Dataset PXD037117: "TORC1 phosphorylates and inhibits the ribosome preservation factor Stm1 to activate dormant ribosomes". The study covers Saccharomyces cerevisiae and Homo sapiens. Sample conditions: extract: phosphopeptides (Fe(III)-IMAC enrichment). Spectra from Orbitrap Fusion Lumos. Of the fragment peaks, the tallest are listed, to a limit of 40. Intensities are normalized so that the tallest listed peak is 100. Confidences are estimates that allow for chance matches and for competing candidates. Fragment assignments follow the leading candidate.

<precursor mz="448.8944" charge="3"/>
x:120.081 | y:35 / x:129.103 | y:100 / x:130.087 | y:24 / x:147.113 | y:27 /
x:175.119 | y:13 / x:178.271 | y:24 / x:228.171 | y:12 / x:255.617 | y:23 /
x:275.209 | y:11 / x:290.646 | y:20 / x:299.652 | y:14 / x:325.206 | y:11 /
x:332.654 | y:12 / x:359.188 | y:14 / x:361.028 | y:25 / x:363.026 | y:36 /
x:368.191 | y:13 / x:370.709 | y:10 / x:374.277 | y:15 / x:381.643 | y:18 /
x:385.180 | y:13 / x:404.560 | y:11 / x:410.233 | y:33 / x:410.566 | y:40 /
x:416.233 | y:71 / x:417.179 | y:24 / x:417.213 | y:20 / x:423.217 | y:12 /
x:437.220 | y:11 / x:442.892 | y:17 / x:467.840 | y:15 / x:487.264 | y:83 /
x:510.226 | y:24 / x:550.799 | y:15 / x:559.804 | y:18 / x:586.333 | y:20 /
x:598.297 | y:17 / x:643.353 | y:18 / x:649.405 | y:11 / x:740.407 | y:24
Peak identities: -
Assignment: no peptide assigned
Precursor neutral mass: 1343.661 Da